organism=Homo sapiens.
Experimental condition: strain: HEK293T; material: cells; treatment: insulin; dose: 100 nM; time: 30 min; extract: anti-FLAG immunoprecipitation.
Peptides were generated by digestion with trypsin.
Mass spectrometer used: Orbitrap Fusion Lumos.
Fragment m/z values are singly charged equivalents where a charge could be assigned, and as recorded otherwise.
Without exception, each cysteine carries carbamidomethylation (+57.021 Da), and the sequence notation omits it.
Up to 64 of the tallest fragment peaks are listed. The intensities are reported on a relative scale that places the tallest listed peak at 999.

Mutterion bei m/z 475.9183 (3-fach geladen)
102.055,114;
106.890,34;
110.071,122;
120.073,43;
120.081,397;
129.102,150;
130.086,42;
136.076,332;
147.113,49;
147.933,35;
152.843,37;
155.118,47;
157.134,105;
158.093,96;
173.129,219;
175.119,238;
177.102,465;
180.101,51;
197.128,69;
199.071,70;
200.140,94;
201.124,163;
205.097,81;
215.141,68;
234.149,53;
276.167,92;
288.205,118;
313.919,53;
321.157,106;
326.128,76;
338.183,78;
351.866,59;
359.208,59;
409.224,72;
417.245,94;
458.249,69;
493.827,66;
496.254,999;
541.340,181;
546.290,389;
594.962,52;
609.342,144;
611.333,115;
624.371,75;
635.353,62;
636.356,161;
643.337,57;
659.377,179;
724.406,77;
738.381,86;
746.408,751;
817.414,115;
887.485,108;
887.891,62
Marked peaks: E immonium (102.055) | Y immonium (136.076) | y1-NH3 (158.093) | y1 (175.119) | y2-NH3 (321.157) | y2 (338.183) | y3 (409.224) | y4 (496.254) | b5 (541.340) | y5 (609.342) | b6-CH4SO (624.371) | y6 (738.381) | b7 (817.414)
Assignment: KLALDM(ox)EISAYR
Chance of being right: 0.99
Modifications: oxidation on M6
Mass error: -0.2 ppm
Intensity explained: 34%
Cleavages seen: 7 of 11
Measured neutral mass: 1424.733 Da
Residues whose order the peaks leave open: K1-D5